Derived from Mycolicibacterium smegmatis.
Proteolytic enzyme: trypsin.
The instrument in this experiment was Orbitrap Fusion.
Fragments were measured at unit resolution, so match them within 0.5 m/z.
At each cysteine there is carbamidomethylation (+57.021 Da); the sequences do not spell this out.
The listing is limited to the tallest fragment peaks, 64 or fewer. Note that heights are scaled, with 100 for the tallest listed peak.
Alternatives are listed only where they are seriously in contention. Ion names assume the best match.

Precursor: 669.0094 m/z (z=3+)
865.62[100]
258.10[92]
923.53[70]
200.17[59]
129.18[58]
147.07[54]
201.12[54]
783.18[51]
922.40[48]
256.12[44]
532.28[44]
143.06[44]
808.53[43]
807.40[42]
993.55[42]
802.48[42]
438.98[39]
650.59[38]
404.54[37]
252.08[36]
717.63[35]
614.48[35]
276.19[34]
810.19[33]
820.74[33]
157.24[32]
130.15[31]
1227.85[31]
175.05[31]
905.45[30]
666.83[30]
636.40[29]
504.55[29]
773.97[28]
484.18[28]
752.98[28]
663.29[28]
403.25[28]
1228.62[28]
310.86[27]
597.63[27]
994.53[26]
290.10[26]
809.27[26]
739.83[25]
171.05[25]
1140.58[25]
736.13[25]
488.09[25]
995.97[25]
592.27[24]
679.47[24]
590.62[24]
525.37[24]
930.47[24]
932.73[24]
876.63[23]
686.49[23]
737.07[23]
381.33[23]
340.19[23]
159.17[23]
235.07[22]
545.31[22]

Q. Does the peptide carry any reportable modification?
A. Negative.

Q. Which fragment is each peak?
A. 143.06 -> b2 | 147.07 -> y1 | 256.12 -> b3 | 276.19 -> y2 | 290.10 -> b6 2+ | 614.48 -> y10 2+ | 663.29 -> p-H2O 3+ | 773.97 -> y13-H2O 2+ | 783.18 -> y13 2+ | 807.40 -> y6 | 865.62 -> b16 2+ | 922.40 -> y7 | 993.55 -> y8 | 1140.58 -> y9

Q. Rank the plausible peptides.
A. AALANHSLSFADFLRDEK, almost certain

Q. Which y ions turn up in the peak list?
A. y1, y2, y6, y7, y8, y9, y10 and y13.

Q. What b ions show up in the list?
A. b2, b3, b6 and b16.

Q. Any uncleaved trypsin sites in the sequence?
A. Missed sites: 1, after R15.